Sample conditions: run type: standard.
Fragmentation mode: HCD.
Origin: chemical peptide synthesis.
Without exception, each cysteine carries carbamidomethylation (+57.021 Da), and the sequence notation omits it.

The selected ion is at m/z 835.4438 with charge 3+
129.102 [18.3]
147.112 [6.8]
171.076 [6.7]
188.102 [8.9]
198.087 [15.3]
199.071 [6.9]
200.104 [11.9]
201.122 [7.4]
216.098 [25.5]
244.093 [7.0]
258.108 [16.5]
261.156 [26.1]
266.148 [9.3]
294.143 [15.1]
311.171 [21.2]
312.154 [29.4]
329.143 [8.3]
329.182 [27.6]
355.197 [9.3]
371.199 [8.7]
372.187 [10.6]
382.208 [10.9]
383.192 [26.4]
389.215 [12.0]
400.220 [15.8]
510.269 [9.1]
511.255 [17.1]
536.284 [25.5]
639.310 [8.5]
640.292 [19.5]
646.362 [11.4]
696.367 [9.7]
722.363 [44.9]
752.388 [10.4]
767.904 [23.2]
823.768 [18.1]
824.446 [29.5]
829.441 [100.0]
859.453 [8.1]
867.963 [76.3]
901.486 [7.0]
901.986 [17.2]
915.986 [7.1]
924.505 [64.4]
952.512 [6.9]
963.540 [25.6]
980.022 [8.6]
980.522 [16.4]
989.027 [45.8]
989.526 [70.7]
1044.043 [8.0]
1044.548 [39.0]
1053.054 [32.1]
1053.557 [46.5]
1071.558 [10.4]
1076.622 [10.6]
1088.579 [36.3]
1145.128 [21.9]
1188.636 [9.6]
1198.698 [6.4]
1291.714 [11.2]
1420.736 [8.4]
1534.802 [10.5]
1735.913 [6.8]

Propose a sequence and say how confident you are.
- QSLAQELSLNESQIKIWFQNK | firm, 99%

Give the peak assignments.
147.112 = y1 +K, 261.156 = y2 +N, 389.215 = y3 +Q, 536.284 = y4 +F, 722.363 = y5 +W, 963.540 = y7 +KI, 1076.622 = y8 +I, 1291.714 = y10 +SQ, 646.362 = y10^2, 1534.802 = y12 +NE, 767.904 = y12^2, 824.446 = y13^2 +L, 867.963 = y14^2 +S, 924.505 = y15^2 +L, 989.027 = y16^2 +E, 1053.054 = y17^2 +Q, 1088.579 = y18^2 +A, 1188.636 = y20^2 +SL, 216.098 = b2 +QS, 329.182 = b3 +L, 400.220 = b4 +A, 129.102 = y1-H2O, 372.187 = y3-NH3, 859.453 = y14-NH3^2, 915.986 = y15-NH3^2, 980.022 = y16-H2O^2, 980.522 = y16-NH3^2, 1044.043 = y17-H2O^2, 1044.548 = y17-NH3^2, 198.087 = b2-H2O, 199.071 = b2-NH3, 311.171 = b3-H2O, 312.154 = b3-NH3, 382.208 = b4-H2O, 383.192 = b4-NH3, 510.269 = b5-H2O, 511.255 = b5-NH3, 639.310 = b6-H2O, 640.292 = b6-NH3, 752.388 = b7-H2O, 952.512 = b9-H2O, 188.102 = a2, 829.441 = prec-H2O^3, 200.104 = internal-AQ, 201.122 = internal-SL, 244.093 = internal-NE, 258.108 = internal-QE, 329.143 = internal-AQE, 989.526 = y16^2 isotope, 1053.557 = y17^2 isotope